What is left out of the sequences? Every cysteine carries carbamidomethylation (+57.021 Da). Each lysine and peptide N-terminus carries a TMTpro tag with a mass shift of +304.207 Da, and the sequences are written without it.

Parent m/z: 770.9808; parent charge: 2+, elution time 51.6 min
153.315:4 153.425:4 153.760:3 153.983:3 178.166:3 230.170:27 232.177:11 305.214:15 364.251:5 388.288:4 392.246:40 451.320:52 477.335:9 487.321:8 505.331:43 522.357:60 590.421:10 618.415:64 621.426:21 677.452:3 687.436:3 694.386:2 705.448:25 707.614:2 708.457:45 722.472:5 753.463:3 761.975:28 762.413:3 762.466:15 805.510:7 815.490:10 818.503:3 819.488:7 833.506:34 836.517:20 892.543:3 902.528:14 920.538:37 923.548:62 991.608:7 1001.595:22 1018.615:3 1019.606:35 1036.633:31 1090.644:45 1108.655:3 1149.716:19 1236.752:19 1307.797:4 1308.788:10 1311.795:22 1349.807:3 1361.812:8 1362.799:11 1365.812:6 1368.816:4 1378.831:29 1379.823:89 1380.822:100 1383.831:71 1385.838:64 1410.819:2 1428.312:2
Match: SLLSQSVAK
Est. probability: 99%
Competing matches: none
Elemental formula: C56[13C]14H123N13[15N]4O20; Mass error: -0.7 ppm; Share of listed intensity explained: 61%; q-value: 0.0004; Taxon: Mus musculus; Precursor neutral mass: 1539.947 Da
Matched peaks:
153.315 4 n/a
153.425 4 n/a
153.760 3 n/a
153.983 3 n/a
178.166 3 n/a
230.170 27 n/a
232.177 11 n/a
305.214 15 whole tag
364.251 5 a1
388.288 4 n/a
392.246 40 b1
451.320 52 y1
477.335 9 a2
487.321 8 b2-H2O
505.331 43 b2
522.357 60 y2
590.421 10 a3
618.415 64 b3
621.426 21 y3
677.452 3 a4
687.436 3 b4-H2O
694.386 2 n/a
705.448 25 b4
707.614 2 n/a
708.457 45 y4
722.472 5 n/a
753.463 3 n/a
761.975 28 precursor-H2O++
762.413 3 n/a
762.466 15 precursor-NH3++
805.510 7 a5
815.490 10 b5-H2O
818.503 3 y5-H2O
819.488 7 y5-NH3
833.506 34 b5
836.517 20 y5
892.543 3 a6
902.528 14 b6-H2O
920.538 37 b6
923.548 62 y6
991.608 7 a7
1001.595 22 b7-H2O
1018.615 3 y7-H2O
1019.606 35 b7
1036.633 31 y7
1090.644 45 b8
1108.655 3 n/a
1149.716 19 y8
1236.752 19 n/a
1307.797 4 n/a
1308.788 10 n/a
1311.795 22 n/a
1349.807 3 n/a
1361.812 8 n/a
1362.799 11 n/a
1365.812 6 n/a
1368.816 4 n/a
1378.831 29 n/a
1379.823 89 n/a
1380.822 100 n/a
1383.831 71 n/a
1385.838 64 n/a
1410.819 2 n/a
1428.312 2 n/a

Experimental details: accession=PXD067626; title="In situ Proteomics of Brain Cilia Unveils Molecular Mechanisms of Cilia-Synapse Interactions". Species: Mus musculus. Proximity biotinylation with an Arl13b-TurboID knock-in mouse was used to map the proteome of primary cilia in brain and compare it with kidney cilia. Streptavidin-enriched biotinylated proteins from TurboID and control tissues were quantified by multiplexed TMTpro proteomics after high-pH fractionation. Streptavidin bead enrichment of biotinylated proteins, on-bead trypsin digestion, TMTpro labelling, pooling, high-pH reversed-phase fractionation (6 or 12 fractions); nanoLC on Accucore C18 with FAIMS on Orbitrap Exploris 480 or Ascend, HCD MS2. Sample conditions: extract: streptavidin-enriched biotinylated proteins; fraction: fraction 9. Digestion protease: trypsin. The fragmentation method was HCD.